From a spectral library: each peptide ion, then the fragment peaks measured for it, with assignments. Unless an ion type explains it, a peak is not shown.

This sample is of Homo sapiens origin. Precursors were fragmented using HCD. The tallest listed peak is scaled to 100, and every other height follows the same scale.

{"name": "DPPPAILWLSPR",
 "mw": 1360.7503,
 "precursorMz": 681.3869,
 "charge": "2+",
 "peak_list": [[169.098, 6, "int(PA)"], [175.120, 7, "y1"], [185.093, 38, "a2"], [201.124, 8, "int(LS)"], [213.088, 29, "b2"], [266.150, 5, "int(PPA)"], [272.172, 4, "y2"], [282.183, 4, "int(PAI)"], [292.130, 13, "b3-H2O"], [310.141, 16, "b3"], [359.205, 8, "y3"], [379.235, 5, "int(PPAI)"], [472.290, 6, "y4"], [492.320, 4, "int(PPAIL)"], [526.817, 12, "y9(2+)"], [575.345, 100, "y10(2+)"], [591.315, 5, "b6"], [623.870, 8, "y11(2+)"], [658.370, 17, "y5"], [771.455, 23, "y6"], [884.537, 10, "y7"], [955.575, 9, "y8"], [1052.629, 64, "y9"], [1149.682, 60, "y10"]]}
How sure: 99%

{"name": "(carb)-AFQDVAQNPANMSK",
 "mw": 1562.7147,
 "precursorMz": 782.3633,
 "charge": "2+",
 "peak_list": [[120.081, 63, "imm F"], [129.102, 28, "y1-H2O"], [147.113, 26, "y1"], [234.145, 27, "y2"], [244.093, 41, "int(QD)"], [262.119, 31, "b2"], [276.135, 37, "int(FQ)"], [283.140, 27, "int(NPA)"], [343.160, 17, "int(QDV)"], [365.185, 19, "y3"], [391.161, 100, "int(FQD)"], [462.199, 40, "y4-NH3"], [479.228, 34, "y4"], [505.205, 41, "b4"], [630.298, 13, "y6-NH3"], [647.318, 96, "y6"], [761.361, 41, "y7"], [872.394, 20, "y8-NH3"], [889.417, 20, "y8"], [960.458, 68, "y9"], [1059.526, 23, "y10"], [1174.552, 25, "y11"]]}
How sure: 99%

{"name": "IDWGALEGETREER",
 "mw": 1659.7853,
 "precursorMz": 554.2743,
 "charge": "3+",
 "peak_list": [[102.055, 40, "imm E"], [157.134, 19, "int(AL-CO)"], [159.091, 85, "imm W"], [175.119, 100, "y1"], [185.128, 13, "int(AL)"], [201.123, 38, "a2"], [229.118, 27, "b2"], [304.161, 34, "y2"], [345.681, 11, "y5(2+)"], [438.711, 23, "y7(2+)"], [559.775, 19, "y9(2+)"], [595.293, 19, "y10(2+)"], [623.804, 64, "y11(2+)"], [716.844, 63, "y12(2+)"], [774.357, 35, "y13(2+)"], [859.387, 15, "y7-NH3"], [988.437, 12, "y8-NH3"]]}
How sure: 99%

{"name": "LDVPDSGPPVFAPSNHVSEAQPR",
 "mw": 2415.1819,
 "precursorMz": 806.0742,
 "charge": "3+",
 "peak_list": [[110.073, 16, "imm H"], [185.094, 19, "int(PS)"], [201.126, 20, "a2"], [213.090, 47, "int(PD)"], [229.121, 76, "b2"], [272.175, 26, "y2"], [294.185, 18, "int(PPV)"], [300.123, 28, "int(PDS)"], [328.191, 16, "b3"], [357.145, 21, "int(PDSG)"], [471.275, 22, "y4"], [512.296, 12, "int(PPVFA)"], [611.309, 38, "y11(2+)"], [646.829, 18, "y12(2+)"], [687.351, 89, "y6"], [697.017, 16, "y20(3+)"], [697.353, 26, "y20(3+) iso1"], [720.366, 19, "y13(2+)"], [786.420, 38, "y7"], [818.427, 23, "y15(2+)"], [866.953, 57, "y16(2+)"], [867.454, 82, "y16(2+) iso1"], [895.463, 14, "y17(2+)"], [895.965, 17, "y17(2+) iso1"], [923.484, 17, "y8"], [938.981, 18, "y18(2+)"], [939.482, 28, "y18(2+) iso1"], [996.496, 12, "y19(2+)"], [996.995, 18, "y19(2+) iso1"], [1045.023, 47, "y20(2+)"], [1221.614, 100, "y11"], [1439.717, 31, "y13"], [1635.835, 14, "y15"]]}
How sure: 99%